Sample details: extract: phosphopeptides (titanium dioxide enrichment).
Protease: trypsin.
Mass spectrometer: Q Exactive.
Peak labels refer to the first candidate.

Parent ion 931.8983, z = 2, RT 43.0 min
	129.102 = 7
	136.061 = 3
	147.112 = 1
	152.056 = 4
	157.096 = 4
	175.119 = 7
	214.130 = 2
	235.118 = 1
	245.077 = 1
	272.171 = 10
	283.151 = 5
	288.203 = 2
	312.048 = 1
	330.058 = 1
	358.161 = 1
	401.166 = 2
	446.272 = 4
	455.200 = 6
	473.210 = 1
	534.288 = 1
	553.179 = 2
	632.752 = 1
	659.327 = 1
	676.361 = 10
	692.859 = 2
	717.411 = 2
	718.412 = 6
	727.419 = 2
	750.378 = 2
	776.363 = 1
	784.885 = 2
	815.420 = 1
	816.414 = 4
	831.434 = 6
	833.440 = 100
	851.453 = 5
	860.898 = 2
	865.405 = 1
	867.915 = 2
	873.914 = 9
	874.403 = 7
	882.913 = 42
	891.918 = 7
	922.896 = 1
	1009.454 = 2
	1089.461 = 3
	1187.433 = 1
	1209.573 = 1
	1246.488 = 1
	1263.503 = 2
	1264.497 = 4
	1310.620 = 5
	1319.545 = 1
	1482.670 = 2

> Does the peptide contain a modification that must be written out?
Yes. Modification entry: phosphorylation on S3.

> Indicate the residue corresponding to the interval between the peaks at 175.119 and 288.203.
The match is leucine or isoleucine (L/I): gap 113.084, residue mass 113.084.

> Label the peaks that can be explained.
175.119: y1 | 214.130: b2 | 283.151: b3-H3PO4 | 288.203: y2 | 446.272: y4 | 455.200: b5-H3PO4 | 553.179: b5 | 659.327: y6-NH3 | 676.361: y6 | 882.913: p-H3PO4++ | 922.896: p-H2O++ | 1009.454: y9 | 1089.461: b11-H3PO4 | 1187.433: b11 | 1209.573: y11 | 1310.620: y12 | 1319.545: b13-H3PO4 | 1482.670: y14

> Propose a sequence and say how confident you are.
RGS[Phospho]GDTSISMDTEASIR
Reliability: near certain
Other possibilities: nothing close

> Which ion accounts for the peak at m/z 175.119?
Ion: y1. m/z: 175.119. Corresponds to the last residue (R), charge 1+.

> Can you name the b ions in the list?
b2, b5 and b11.

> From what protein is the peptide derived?
Leucine-rich repeat flightless-interacting protein 1 (Lrrfip1, Q3UZ39), residues 86 to 102.

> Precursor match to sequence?
By calculation the m/z is 931.9011, which means an error of -3.0 ppm.